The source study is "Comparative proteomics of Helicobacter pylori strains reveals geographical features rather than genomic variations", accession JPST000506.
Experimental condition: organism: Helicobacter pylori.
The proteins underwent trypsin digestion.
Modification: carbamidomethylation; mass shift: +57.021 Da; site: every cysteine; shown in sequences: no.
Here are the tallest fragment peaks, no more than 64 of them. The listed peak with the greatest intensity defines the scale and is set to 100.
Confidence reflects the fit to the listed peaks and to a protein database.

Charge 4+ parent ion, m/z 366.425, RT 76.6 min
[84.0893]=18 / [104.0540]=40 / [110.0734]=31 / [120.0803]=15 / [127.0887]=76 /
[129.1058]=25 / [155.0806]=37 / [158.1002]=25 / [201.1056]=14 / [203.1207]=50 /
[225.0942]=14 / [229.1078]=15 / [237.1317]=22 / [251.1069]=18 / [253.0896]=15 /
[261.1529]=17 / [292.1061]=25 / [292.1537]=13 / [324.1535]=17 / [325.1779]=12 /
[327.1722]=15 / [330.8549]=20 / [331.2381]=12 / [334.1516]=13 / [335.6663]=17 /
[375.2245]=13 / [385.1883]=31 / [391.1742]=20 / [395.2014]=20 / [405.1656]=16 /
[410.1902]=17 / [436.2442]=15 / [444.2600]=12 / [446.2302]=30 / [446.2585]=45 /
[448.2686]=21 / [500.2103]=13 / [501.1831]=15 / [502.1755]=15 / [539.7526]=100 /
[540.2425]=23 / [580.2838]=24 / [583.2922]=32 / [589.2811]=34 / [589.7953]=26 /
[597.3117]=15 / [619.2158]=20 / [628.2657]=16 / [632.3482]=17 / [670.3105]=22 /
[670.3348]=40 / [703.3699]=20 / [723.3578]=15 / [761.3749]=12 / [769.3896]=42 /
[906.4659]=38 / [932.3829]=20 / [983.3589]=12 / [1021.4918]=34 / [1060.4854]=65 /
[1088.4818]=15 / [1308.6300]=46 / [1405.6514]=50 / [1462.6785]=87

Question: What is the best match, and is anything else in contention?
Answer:
- GPMVGN[Deamidated]HVSHANNK (strong)

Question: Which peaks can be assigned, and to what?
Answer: 104.05 is Imm-M, 110.07 is Imm-H, 127.09 is a2, 155.08 is b2, 237.13 is int HV, 253.09 is int N[Deamidated]H, 261.15 is y2, 292.15 is y5++, 335.67 is y6++, 385.19 is b4, 395.20 is int VSHA, 446.23 is y4, 539.75 is y10++, 580.28 is y11-H2O++, 583.29 is y5, 589.28 is y11++, 670.33 is y6, 769.39 is y7, 906.47 is y8, 1021.49 is y9, 1060.49 is y10-H2O, 1088.48 is b11, 1308.63 is y12, 1405.65 is y13, 1462.68 is p